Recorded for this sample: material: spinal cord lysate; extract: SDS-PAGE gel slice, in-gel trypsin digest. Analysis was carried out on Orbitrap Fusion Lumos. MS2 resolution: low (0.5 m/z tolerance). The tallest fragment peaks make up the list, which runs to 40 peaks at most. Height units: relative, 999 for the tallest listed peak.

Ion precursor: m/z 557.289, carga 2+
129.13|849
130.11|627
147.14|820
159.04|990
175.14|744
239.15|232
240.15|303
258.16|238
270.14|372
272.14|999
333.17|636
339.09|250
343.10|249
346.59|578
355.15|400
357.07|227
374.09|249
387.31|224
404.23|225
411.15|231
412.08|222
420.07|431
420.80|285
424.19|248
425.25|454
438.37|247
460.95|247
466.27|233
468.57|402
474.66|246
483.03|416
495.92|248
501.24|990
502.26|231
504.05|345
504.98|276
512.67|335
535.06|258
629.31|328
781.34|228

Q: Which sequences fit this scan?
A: [-17.0265]-QASSQKPAWK (confidence 99%)

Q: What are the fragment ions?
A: immonium W at 159.04; y4 at 501.24; y1-H2O at 129.13; y1 at 147.14; y2 at 333.17; b3 at 270.14; y5 at 629.31; b4-H2O at 339.09; y8++ at 466.27; y4 isotope at 502.26; b8 at 781.34; b4 at 357.07; y3 at 404.23

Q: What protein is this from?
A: Integrin-linked kinase-associated serine/threonine phosphatase 2C (Ilkap, Q8R0F6), residues 205 to 214.

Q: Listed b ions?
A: b3, b4 and b8.